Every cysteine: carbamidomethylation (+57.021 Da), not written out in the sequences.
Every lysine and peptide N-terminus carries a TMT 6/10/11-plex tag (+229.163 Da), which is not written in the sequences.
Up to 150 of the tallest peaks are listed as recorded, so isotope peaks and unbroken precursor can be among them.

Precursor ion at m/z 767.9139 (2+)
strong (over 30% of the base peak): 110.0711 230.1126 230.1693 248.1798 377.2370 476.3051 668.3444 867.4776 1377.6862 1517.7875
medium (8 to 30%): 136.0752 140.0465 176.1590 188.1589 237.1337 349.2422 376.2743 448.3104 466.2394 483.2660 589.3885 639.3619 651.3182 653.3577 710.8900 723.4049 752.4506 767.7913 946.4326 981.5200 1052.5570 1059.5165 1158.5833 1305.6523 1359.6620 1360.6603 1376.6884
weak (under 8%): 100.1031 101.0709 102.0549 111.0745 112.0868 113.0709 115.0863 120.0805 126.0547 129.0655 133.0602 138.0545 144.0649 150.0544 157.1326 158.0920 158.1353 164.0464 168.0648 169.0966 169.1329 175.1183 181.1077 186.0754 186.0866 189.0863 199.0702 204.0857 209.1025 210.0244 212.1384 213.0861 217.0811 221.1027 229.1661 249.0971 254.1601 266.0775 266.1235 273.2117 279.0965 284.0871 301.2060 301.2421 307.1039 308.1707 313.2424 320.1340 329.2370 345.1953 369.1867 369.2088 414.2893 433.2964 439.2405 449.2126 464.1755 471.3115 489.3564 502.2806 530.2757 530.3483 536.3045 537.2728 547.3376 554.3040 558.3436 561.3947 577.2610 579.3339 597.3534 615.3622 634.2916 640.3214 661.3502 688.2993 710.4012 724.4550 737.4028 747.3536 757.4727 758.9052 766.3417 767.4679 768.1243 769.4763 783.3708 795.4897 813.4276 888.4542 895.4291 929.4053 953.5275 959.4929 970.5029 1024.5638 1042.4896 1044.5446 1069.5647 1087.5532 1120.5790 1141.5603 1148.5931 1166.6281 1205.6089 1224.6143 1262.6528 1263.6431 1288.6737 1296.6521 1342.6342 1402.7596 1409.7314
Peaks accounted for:
y1: 133.0602
y2: 230.1126
y4: 483.2660
y5: 554.3040
y6: 668.3444
y7: 783.3708
y8: 946.4326
y9: 1059.5165
y10: 1158.5833
b1: 377.2370
b2: 476.3051
b3: 589.3885
b4: 752.4506
b5: 867.4776
b6: 981.5200
b7: 1052.5570
b9 2+: 653.3577
b10: 1402.7596
y2-NH3: 213.0861
y3-NH3: 369.1867
y4-NH3: 466.2394
y5-NH3: 537.2728
y6-NH3: 651.3182
y8-NH3: 929.4053
y9-NH3: 1042.4896
y10-NH3: 1141.5603
b9-NH3: 1288.6737
a1: 349.2422
a2: 448.3104
a3: 561.3947
a4: 724.4550
a6: 953.5275
a7: 1024.5638
precursor-H2O 2+: 758.9052
internal NA-CO: 158.0920
internal AP: 169.0966
internal NA: 186.0866
internal PR: 254.1601
internal YD: 279.0965
internal NAPR: 439.2405
internal YDNA: 464.1755
imm(R-NH3): 112.0868
imm(F): 120.0805
imm(Y): 136.0752
whole tag: 230.1693
Likeliest peptide: FVLYDNAPRPN
Chance of being right: 99%
Chemical formula: C68[13C]4H108N17[15N]O19
Monoisotopic mass: 1533.8143 Da
Precursor mass error: -0.7 ppm
Share of listed intensity explained: 50%
Cleavages seen: 9 of 10
Protein's organism: Nematostella vectensis

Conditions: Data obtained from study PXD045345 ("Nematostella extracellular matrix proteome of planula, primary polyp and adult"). The sample was obtained from Nematostella vectensis. Conditions of this sample: material: decellularized mesoglea (extracellular matrix). Proteins were digested with trypsin. Instrument = Q Exactive.